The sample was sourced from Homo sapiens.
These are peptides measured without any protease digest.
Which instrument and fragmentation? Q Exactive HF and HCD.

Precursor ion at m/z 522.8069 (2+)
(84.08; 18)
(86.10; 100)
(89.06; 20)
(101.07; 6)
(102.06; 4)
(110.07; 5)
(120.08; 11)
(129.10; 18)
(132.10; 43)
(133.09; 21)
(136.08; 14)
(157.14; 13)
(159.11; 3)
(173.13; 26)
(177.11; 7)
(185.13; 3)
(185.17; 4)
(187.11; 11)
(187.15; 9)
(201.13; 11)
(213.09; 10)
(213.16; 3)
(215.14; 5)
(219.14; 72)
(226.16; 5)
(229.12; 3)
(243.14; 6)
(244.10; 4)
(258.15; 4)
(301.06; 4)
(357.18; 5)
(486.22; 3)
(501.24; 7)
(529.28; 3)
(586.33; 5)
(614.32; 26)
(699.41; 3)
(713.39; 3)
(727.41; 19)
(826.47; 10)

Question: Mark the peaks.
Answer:
m/z 132.10: y1
m/z 219.14: y2
m/z 258.15: b2
m/z 501.24: b4
m/z 614.32: b5
m/z 727.41: b6
m/z 826.47: b7
m/z 201.13: y2-H2O
m/z 586.33: a5
m/z 699.41: a6
m/z 159.11: internal VS-CO
m/z 185.17: internal LV-CO
m/z 187.11: internal VS
m/z 213.16: internal LV
m/z 244.10: internal DQ
m/z 357.18: internal DQI
m/z 486.22: internal EDQI
m/z 84.08: imm K-NH3
m/z 86.10: imm L/I
m/z 101.07: imm Q
m/z 102.06: imm E

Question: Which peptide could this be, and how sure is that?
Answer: KEDQILVSL [near certain]

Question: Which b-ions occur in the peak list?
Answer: b2, b4, b5, b6 and b7.

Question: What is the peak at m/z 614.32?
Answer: The identity of the m/z 614.32 peak is b5: the first 5 residues (KEDQI), charge 1+.

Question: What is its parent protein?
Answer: TBC1 domain family member 5 (TBC1D5, Q92609), residues 631 to 639.